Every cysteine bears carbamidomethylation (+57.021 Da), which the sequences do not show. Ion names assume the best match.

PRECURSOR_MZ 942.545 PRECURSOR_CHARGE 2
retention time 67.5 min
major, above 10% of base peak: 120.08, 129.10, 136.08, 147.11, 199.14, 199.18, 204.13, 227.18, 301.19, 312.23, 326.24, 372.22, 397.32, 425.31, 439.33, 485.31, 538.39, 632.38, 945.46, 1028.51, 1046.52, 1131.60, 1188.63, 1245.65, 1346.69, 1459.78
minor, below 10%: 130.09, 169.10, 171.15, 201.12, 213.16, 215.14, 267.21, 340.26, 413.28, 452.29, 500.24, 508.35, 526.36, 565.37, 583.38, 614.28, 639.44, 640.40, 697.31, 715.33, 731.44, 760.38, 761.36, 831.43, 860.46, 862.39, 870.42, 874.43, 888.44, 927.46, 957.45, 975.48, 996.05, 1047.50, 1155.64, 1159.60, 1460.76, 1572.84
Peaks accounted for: y1 (147.11); y2 (204.13); y3 (301.19); y4 (372.22); y5 (485.31); y6 (632.38); y7 (731.44); y11 (1131.60); y12 (1188.63); y13 (1245.65); y14 (1346.69); y15 (1459.78); b2 (199.14); b3 (312.23); b4 (425.31); b5 (538.39); b6 (639.44); y1-H2O (129.10); y1-NH3 (130.09); a2 (171.15); a4 (397.32); int. AP (169.10); int. VI (213.16); int. IT (215.14); int. IL (227.18); int. VIL (326.24); int. ILI (340.26); int. VILI (439.33); int. PSSEV (500.24); F immonium (120.08)
Best candidate: VVILITGGPSSEVFLAPGK, 99%
Modified residues: none; Chemical formula: C88H146N20O25; Theoretical neutral mass: 1883.0768 Da; Intensity explained: 75%; Cleavages seen: 14 of 18; Species: Stylophora pistillata; Precursor neutral mass: 1883.075 Da; Order not shown by the fragments: P9-E12

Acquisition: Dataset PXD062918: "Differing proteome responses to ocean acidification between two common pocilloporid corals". The sample was sourced from Stylophora pistillata. Sample conditions: material: whole body tissue; treatment: seawater pCO2 ~940 ppm; time: 62 days; medium: seawater at 28 C; method: Q Exactive HF, label-free. Digestion protease: trypsin. Precursors were fragmented using HCD.